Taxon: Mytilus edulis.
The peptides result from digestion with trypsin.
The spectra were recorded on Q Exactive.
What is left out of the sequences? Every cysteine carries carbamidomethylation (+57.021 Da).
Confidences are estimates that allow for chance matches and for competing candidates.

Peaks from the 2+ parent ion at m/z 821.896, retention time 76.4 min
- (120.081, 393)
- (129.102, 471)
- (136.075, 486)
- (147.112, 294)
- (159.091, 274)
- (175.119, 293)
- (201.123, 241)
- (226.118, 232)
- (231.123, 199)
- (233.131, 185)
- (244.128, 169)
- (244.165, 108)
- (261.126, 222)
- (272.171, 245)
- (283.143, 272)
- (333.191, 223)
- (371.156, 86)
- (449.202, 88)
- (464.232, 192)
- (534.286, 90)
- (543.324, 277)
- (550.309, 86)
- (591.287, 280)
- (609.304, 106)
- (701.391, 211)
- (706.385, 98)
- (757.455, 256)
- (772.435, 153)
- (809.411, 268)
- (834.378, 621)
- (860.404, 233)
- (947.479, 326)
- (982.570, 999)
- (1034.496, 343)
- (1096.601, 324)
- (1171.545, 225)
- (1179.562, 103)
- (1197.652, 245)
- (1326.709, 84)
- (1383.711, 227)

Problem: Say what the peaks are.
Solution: 147.112 y1, 333.191 y2, 464.232 y3, 834.378 y7, 1034.496 y9, 1171.545 y10, 609.304 b5, 809.411 b7, 1179.562 b11, 129.102 y1-H2O, 591.287 b5-H2O, 201.123 a2, 371.156 internal-PSAD, 159.091 immonium W

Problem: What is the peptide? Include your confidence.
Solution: DIDKHSLPSADMWK, firm, 99%